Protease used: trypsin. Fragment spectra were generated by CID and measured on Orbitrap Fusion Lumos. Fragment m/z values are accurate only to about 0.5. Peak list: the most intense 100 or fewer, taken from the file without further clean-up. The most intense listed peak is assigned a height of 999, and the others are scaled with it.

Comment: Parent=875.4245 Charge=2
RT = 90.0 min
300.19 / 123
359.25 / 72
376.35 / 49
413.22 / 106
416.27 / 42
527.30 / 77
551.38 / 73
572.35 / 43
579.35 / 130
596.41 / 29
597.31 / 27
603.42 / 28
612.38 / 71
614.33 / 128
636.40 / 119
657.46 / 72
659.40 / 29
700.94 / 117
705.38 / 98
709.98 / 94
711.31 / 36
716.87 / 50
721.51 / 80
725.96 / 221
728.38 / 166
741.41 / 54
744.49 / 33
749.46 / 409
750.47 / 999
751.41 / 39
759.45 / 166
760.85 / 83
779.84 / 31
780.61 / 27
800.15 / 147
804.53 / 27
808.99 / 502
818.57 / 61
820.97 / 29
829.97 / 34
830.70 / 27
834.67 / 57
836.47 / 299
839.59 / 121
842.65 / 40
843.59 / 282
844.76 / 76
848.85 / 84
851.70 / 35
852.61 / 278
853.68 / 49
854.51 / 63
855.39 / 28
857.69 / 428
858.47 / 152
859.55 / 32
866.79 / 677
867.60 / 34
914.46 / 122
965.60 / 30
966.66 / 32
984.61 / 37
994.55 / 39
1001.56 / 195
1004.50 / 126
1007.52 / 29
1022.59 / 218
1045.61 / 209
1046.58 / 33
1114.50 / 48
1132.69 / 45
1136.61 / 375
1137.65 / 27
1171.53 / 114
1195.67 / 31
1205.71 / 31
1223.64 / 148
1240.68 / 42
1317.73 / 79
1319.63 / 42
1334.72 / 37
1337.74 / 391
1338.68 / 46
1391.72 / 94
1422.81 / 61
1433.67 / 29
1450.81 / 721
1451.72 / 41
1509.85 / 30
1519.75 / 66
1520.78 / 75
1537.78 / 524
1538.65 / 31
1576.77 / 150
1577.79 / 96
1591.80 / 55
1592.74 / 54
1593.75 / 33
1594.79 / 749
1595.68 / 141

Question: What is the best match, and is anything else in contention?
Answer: [TMT6plex]-EGYGLSWNSNLSGH (confidence 0.99)

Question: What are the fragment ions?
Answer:
300.19: y_3+
359.25: b_1+
413.22: y_4+
416.27: b_2+
527.30: y_5+
551.38: a_3+
579.35: b_3+
596.41: y_6-H2O+
614.33: y_6+
636.40: b_4+
711.31: y_7-NH3+
721.51: a_5+
728.38: y_7+
749.46: b_5+
818.57: b_6-H2O+
836.47: b_6+
866.79: parent-H2O++
914.46: y_8+
994.55: a_7+
1001.56: y_9+
1004.50: b_7-H2O+
1022.59: b_7+
1114.50: y_10+
1136.61: b_8+
1137.65: b_8+ iso1
1171.53: y_11+
1195.67: a_9+
1205.71: b_9-H2O+
1223.64: b_9+
1317.73: y_12-NH3+
1319.63: b_10-H2O+
1334.72: y_12+
1337.74: b_10+
1338.68: b_10+ iso1
1391.72: y_13+
1422.81: a_11+
1433.67: b_11-NH3+
1450.81: b_11+
1451.72: b_11+ iso1
1509.85: a_12+
1519.75: b_12-H2O+
1520.78: b_12-NH3+
1537.78: b_12+
1538.65: b_12+ iso1
1576.77: b_13-H2O+
1594.79: b_13+
1595.68: b_13+ iso1

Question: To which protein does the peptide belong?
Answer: Histone-binding protein RBBP7 (RBBP7, Q16576), residues 178 to 191.

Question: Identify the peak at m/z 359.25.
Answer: m/z 359.25, ion b_1+, the first residue (E), charge 1+.

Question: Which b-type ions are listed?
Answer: b1, b2, b3, b4, b5, b6, b7, b8, b9, b10, b11, b12 and b13.